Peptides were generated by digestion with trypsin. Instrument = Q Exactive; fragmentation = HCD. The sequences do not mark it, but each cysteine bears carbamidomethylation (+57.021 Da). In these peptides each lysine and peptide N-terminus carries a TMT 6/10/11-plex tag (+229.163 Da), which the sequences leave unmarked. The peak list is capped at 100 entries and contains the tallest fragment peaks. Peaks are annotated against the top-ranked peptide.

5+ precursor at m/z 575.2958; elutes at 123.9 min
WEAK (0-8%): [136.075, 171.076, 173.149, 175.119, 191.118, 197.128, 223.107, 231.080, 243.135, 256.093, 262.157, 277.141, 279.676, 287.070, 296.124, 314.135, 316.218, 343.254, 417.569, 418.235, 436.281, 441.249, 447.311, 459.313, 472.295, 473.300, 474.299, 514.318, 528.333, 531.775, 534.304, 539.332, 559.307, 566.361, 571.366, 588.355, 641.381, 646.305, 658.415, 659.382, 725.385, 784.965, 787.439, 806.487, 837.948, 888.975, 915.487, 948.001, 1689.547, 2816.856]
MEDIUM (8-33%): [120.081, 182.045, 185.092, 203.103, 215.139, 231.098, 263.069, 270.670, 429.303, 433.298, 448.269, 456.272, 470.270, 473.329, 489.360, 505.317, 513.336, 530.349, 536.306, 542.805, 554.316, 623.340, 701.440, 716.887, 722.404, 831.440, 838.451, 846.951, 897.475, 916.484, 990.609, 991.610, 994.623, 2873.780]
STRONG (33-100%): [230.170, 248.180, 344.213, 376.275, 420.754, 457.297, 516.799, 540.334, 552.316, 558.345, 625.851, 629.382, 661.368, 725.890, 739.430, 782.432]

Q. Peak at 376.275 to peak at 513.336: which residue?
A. A residue mass of 137.059, that of histidine (H), matches the observed gap of 137.061.

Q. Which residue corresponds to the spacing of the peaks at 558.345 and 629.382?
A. gap=71.037; residue=alanine (A); residue mass=71.037

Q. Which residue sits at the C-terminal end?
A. K, lysine.

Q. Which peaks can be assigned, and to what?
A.
120.081: Imm-F
185.092: int(TT-H2O)
197.128: int(LT-H2O)
203.103: int(TT)
215.139: int(LT)
230.170: intact tag
231.098: int(TE)
243.135: int(EL)
263.069: int(DM[+15.9949])
316.218: a_1
344.213: b_1
376.275: y_1
417.569: y_8+++
429.303: a_2
441.249: y_9+++
448.269: y_5++
457.297: b_2
513.336: y_2
516.799: y_6++
530.349: a_3
540.334: b_3-H2O
552.316: y_7++
558.345: b_3
625.851: y_8++
629.382: b_4
661.368: y_9++
716.887: y_10-H2O++
722.404: y_4-NH3
725.890: y_10++
739.430: y_4
782.432: y_11++
831.440: b_6
837.948: y_12-H2O++
838.451: y_12-H2O++ iso1
846.951: y_12++
897.475: y_13++
948.001: y_14++

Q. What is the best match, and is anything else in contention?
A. NLTASDM[+15.9949]TTELEAFAHRPEHK [0.90]

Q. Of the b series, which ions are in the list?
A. b1, b2, b3, b4 and b6.

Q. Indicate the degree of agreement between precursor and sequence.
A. Theoretical m/z 575.2991; mass error -5.7 ppm.

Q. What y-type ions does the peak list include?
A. y1, y2, y4, y5, y6, y7, y8, y9, y10, y11, y12, y13 and y14.